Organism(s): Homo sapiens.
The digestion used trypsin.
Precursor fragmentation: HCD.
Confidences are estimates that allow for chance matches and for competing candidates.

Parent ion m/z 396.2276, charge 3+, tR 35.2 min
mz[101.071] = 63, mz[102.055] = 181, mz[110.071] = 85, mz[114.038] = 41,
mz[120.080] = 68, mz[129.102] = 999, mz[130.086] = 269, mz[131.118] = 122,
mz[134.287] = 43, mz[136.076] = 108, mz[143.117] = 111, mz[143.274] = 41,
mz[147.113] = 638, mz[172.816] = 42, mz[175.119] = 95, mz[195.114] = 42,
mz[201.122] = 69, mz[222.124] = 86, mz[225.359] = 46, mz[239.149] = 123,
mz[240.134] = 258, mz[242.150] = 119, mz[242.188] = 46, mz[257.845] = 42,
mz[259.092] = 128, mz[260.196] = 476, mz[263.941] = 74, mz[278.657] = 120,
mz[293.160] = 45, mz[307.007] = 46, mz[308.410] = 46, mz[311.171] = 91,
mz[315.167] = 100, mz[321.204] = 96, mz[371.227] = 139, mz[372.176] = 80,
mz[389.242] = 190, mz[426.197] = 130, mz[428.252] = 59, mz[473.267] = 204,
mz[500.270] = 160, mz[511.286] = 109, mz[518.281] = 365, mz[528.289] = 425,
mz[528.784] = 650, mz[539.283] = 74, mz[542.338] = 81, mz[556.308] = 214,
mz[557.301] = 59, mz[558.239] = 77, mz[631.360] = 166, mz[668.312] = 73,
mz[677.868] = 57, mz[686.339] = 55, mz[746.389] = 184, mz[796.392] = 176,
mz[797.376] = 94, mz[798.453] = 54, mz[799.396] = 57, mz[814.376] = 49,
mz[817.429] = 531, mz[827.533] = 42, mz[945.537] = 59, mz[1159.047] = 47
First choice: LQKADIEEIK
Match confidence: very high, 99%
Modified residues: none
Chemical formula: C52H91N13O18
Theoretical neutral mass: 1185.6605 Da
Protein match: Nucleobindin-2 (NUCB2, P80303)
Position in protein: 75-84
Protein's organism: Homo sapiens
Ions assigned:
101.071 → Q immonium
102.055 → E immonium
129.102 → y1-H2O
130.086 → y1-NH3
147.113 → y1
242.150 → b2
242.188 → y2-H2O
259.092 → int. EE
260.196 → y2
278.657 → b5 2+
315.167 → int. KAD
371.227 → y3-H2O
372.176 → int. IEE
389.242 → y3
428.252 → int. KADI
473.267 → y8 2+
500.270 → y4-H2O
518.281 → y4
528.289 → y9-H2O 2+
528.784 → y9-NH3 2+
539.283 → b5-NH3
556.308 → b5
631.360 → y5
746.389 → y6
817.429 → y7